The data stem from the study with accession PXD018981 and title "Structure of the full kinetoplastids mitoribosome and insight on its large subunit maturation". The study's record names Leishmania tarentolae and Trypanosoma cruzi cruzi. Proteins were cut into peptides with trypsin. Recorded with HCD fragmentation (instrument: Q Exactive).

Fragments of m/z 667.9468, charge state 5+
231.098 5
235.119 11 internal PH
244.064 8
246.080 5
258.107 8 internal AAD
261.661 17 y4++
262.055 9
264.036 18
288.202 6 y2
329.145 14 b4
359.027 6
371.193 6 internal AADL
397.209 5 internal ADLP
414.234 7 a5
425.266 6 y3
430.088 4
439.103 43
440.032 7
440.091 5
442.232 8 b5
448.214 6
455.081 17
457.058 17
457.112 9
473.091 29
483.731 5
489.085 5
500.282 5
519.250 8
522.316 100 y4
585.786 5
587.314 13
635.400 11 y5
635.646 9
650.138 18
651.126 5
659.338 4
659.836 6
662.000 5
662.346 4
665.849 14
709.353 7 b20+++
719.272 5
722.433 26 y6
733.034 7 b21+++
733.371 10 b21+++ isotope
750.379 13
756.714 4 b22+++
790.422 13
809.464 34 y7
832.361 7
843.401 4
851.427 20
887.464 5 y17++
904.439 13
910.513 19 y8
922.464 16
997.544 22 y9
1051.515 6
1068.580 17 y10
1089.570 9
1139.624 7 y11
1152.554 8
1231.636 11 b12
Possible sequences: {"AAADLPHKDQALPPHPQSHNAAASTSSLPHLR": 0.90}
Error: +1.7 ppm
Bonds covered: 15 of 31
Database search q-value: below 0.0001
Source protein: tRNA/rRNA methyltransferase SpoU type domain-containing protein (LtaPh_2418100, A0A640KIY7)
Position in protein: 70-101